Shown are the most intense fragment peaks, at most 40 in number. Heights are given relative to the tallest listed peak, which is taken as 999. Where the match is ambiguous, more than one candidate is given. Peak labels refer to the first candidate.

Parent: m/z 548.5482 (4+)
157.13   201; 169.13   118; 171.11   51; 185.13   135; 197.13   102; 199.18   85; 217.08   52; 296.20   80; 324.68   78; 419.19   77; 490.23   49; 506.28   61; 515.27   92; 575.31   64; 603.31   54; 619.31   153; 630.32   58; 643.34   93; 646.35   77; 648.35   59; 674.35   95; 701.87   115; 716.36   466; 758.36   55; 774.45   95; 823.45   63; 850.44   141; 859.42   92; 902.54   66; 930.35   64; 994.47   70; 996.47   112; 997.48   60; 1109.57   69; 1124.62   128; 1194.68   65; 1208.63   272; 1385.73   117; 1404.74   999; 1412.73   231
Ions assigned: y4 = 506.28, y5 = 643.34, y6 = 758.36, y7 = 859.42, y8 = 996.47, y9 = 1109.57, y10 = 1208.63, y12 = 1404.74, b2 = 185.13, b7 = 674.35, y8-NH3++ = 490.23, a2 = 157.13, int(PV-CO) = 169.13, int(GI) = 171.11, int(PV) = 197.13, int(TD) = 217.08, int(PVV) = 296.20, int(PTYG) = 419.19
Candidate: AIAPTYGIPVVLHTDHC(cam)AKK
Confidence: confident, 99%
Runners-up: none in contention
Mods: carbamidomethylation on C17
Elemental formula: C99H159N27O27S
Error: +0.8 ppm
Bonds covered: 10 of 19
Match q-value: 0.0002
Protein: Fructose-bisphosphate aldolase (FBA1, Q9URB4)

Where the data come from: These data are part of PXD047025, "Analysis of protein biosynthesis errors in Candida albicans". In terms of species, the sample is from Candida albicans. Sample conditions: strain: T0; genotype: wild type; material: cells; medium: YPD; time: exponential phase (OD 1.0-1.5). Digestion of the proteins employed trypsin. MS used: Q Exactive.